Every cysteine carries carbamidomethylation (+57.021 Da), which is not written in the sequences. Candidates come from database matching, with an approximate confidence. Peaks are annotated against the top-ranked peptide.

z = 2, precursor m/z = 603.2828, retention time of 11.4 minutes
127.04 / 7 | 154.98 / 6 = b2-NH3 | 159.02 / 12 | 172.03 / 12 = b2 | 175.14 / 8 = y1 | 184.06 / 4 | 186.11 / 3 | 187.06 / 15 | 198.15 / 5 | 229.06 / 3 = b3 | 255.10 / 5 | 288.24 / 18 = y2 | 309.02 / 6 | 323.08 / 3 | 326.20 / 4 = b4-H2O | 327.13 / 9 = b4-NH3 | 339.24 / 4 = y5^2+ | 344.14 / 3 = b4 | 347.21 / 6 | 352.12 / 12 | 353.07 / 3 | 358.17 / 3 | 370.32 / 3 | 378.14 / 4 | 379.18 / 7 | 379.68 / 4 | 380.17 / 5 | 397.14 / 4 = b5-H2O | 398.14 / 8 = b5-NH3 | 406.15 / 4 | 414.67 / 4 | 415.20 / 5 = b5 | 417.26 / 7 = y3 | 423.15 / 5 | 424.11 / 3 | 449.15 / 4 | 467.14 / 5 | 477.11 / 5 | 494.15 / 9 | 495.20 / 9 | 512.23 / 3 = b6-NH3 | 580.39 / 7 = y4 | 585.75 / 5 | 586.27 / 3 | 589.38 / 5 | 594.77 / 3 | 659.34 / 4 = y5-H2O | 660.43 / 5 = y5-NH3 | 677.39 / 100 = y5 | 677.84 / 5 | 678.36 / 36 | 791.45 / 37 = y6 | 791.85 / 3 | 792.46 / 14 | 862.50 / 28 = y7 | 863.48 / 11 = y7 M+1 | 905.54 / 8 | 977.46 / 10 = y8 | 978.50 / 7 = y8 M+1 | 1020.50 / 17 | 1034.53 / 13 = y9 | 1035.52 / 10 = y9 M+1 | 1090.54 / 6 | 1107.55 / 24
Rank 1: GNGDANPYEIR (prob. 99%)
Calculated monoisotopic mass: 1204.5473 Da
Precursor mass error: +3.1 ppm
Explained intensity: 54%
Bonds covered: 9 of 10
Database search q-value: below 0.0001
Species: Nitrosopumilus maritimus
Residues the ladder does not order: G1-N2

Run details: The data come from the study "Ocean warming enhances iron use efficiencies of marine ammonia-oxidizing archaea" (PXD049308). Species sampled: Nitrosopumilus maritimus SCM1. Experimental condition: strain: SCM1; material: whole cells; medium: trace metal clean medium with 1 mM ammonia. Proteins were subjected to digestion with trypsin. Acquisition was done on Orbitrap Fusion. Fragment m/z values are accurate only to about 0.5.